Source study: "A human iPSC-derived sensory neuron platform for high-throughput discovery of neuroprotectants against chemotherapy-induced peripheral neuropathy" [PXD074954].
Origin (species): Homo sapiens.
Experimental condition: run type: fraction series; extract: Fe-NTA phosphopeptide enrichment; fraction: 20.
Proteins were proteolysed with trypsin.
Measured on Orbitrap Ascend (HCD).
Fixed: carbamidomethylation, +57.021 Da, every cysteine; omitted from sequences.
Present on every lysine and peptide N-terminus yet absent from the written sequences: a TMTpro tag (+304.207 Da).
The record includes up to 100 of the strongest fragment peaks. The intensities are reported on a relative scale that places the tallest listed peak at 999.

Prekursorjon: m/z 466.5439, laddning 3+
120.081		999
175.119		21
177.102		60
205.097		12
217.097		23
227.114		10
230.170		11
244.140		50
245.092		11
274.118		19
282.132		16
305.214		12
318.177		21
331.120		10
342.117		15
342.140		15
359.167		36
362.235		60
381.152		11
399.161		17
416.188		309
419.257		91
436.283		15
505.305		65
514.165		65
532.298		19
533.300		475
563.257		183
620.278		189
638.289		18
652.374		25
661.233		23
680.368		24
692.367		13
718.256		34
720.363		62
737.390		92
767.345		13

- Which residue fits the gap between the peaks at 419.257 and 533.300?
  The two peaks differ by 114.043; this matches asparagine (N), residue mass 114.043.

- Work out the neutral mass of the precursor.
  1396.610 Da, found by subtracting 1.00728 from the m/z and multiplying the difference by 3.

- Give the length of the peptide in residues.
  10 amino acid residues.

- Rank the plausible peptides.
  #1 GGNFGFGDS[+79.9663]R 99%

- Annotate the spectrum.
  m/z 120.081: imm. F
m/z 533.300: b3
m/z 416.188: y4-H3PO4
m/z 620.278: y6-H3PO4
m/z 563.257: y5-H3PO4
m/z 737.390: b5
m/z 419.257: b2
m/z 514.165: y4
m/z 505.305: a3
m/z 720.363: b5-NH3
m/z 362.235: b1
m/z 177.102: int(FG-CO)
m/z 244.140: y2-H3PO4
m/z 359.167: y3-H3PO4
m/z 718.256: y6
m/z 652.374: a4
m/z 680.368: b4
m/z 661.233: y5
m/z 175.119: y1
m/z 282.132: y5-H3PO4++
m/z 342.117: y2
m/z 767.345: y7-H3PO4
m/z 205.097: int(FG)
m/z 305.214: cleaved tag
m/z 331.120: y5++